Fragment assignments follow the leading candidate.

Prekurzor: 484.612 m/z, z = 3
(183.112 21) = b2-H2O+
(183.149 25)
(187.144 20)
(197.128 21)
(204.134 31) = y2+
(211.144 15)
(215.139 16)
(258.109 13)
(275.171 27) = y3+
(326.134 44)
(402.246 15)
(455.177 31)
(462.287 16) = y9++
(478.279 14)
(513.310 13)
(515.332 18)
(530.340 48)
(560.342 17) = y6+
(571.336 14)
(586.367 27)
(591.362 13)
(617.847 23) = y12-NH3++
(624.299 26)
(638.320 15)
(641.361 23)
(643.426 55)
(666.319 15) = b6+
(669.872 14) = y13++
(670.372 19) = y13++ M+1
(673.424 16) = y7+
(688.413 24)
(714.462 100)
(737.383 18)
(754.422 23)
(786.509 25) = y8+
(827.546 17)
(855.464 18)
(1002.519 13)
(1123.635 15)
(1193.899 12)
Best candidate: LSQAEHLLATLAGK (99%)
Modified residues: none
Calculated mass: 1450.8144 Da
Matched intensity: 24%
Cleavages seen: 7 of 13
Species: Chlorobaculum tepidum
Measured neutral mass: 1450.814 Da

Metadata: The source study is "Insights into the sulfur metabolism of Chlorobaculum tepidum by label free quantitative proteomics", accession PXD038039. The analysed material came from Chlorobaculum tepidum TLS. Recorded for this sample: material: whole cell lysate; time: 40 hours post incubation. Protein cleavage by trypsin. Frag. method: HCD.